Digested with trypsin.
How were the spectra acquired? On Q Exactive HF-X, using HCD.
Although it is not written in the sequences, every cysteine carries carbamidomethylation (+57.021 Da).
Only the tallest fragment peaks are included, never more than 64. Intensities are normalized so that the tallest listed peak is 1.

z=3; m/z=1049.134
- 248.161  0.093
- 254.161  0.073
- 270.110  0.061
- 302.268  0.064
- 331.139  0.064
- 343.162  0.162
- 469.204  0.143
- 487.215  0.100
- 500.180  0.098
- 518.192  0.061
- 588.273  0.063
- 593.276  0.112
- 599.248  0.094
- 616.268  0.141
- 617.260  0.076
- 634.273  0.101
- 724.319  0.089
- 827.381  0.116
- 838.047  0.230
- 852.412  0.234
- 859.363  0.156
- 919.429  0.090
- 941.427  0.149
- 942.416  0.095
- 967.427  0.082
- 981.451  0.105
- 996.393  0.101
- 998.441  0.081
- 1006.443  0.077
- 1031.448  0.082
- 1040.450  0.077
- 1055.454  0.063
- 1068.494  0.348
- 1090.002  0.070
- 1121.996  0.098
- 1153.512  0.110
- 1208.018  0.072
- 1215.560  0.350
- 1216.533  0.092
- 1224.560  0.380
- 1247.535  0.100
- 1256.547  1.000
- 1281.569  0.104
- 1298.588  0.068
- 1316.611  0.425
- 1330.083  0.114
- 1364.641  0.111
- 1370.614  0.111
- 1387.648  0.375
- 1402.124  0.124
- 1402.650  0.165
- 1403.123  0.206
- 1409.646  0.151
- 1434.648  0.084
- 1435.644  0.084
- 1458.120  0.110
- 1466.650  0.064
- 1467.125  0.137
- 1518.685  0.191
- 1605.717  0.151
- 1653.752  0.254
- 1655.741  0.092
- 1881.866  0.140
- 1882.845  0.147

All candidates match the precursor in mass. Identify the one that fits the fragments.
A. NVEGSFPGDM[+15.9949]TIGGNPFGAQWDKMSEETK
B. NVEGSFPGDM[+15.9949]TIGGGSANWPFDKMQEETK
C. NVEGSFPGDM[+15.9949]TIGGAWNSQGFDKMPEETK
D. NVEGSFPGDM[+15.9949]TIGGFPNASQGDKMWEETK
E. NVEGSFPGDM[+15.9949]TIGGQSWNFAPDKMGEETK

A, NVEGSFPGDM[+15.9949]TIGGNPFGAQWDKMSEETK. Per candidate, the matched b and y ions number 21 for A, 13 for B, 12 for C, 13 for D and 12 for E.

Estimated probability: 99%
Annotated peaks: 248.16 y(2); 270.11 internal PGD; 343.16 b(3); 469.20 b(5)-H2O; 487.22 b(5); 518.19 internal PGDM[+15.9949]T; 593.28 y(5); 616.27 b(6)-H2O; 617.26 b(6)-NH3; 634.27 b(6); 724.32 y(6); 827.38 y(14)++; 852.41 y(7); 941.43 y(17)++; 967.43 y(8); 1090.00 y(20)-CH4SO++; 1122.00 y(20)++; 1153.51 y(9); 1208.02 y(22)++; 1224.56 y(23)-CH4SO++; 1247.54 b(12)-NH3; 1256.55 y(23)++; 1281.57 y(10); 1330.08 y(24)++; 1402.12 y(26)++; 1409.65 y(12); 1434.65 y(27)-CH4SO++; 1458.12 y(27)-NH3++; 1466.65 y(27)++; 1653.75 y(14); 1881.87 y(17)
Likely also present: MTFNSMATFSENSAYELR (2+), giving 1068.49 y(9); 1215.56 y(10); 1316.61 y(11); 1387.65 y(12); 1518.69 y(13); 1605.72 y(14)